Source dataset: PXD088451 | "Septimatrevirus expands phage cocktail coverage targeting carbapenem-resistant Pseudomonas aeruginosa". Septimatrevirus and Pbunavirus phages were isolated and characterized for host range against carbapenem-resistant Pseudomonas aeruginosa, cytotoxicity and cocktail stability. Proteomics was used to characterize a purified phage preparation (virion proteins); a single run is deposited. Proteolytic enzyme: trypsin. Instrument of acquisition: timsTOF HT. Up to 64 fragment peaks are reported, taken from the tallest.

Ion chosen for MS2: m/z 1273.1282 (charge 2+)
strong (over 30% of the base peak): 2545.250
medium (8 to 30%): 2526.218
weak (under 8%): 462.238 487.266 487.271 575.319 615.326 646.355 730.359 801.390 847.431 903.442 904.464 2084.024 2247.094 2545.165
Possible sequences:
  NLAYIANSGPLWQNTTADQPGWK, probability 0.90
PTMs: none; Molecular formula: C115H169N31O35; Calculated monoisotopic mass: 2544.2397 Da; Precursor mass error: +0.8 ppm; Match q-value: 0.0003; Protein match: Tail fiber protein (A0A6M4B7C7); Residues: 480-502; Residues the ladder does not order: N1-A3, N7-S8, P10-T16, P20-K23
Matched peaks: 462.238 is b4 | 487.266 is y4 | 575.319 is b5 | 615.326 is y5 | 646.355 is b6 | 730.359 is y6 | 801.390 is y7 | 847.431 is b8 | 904.464 is b9 | 2084.024 is y19 | 2247.094 is y20 | 2545.250 is precursor